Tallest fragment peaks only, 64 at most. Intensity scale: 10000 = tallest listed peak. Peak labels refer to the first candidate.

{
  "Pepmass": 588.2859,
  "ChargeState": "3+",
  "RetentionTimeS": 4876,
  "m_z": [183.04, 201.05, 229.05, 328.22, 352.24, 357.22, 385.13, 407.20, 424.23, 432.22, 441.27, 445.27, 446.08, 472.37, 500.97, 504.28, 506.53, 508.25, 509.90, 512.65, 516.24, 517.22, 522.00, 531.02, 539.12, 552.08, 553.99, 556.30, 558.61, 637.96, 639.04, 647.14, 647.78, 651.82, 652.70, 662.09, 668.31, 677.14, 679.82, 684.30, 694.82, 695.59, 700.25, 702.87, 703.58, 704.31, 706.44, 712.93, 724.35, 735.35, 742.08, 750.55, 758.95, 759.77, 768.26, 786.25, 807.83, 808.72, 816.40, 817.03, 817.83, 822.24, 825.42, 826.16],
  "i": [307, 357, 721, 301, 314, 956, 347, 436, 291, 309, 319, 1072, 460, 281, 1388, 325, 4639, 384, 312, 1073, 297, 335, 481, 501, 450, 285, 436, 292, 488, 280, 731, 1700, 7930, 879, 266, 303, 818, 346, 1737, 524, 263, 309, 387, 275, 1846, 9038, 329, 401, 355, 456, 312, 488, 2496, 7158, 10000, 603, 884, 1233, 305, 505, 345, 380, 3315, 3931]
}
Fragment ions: 504.28 -> y4+, 703.58 -> y6+ +KA, 445.27 -> y7++ +W, 509.90 -> y8++ +E, 647.78 -> y10++ +C(cam)D, 704.31 -> y11++ +L, 768.26 -> y12++ +Q, 512.65 -> y12+++, 825.42 -> y13++ +D, 229.05 -> b2+ +LD, 357.22 -> b3+ +Q, 808.72 -> b13++, 500.97 -> y8-H2O++, 758.95 -> y12-H2O++
Candidates:
* LDQLC(cam)DEWKARLSE | 99%
Molecular formula: C75H119N21O26S
Calculated mass: 1761.8356 Da
Precursor error: +0.2 ppm
Share of listed intensity explained: 53%
From protein: Switch-activating protein 1 (sap1, P40847)
Protein's organism: Schizosaccharomyces pombe
Residues whose order the peaks leave open: C5-D6, K9-A10, R11-S13

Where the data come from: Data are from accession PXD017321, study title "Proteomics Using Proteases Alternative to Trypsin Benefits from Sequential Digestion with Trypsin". The sample was taken from Schizosaccharomyces pombe OY26. Recorded for this sample: strain: oy26; material: whole cell lysate; extract: in-gel digest with GluC. Protease for the digest: Glu-C. Peptides were fragmented with CID and the spectra were recorded on LTQ Orbitrap Elite. Low-resolution MS/MS; allow 0.5 m/z on fragment masses.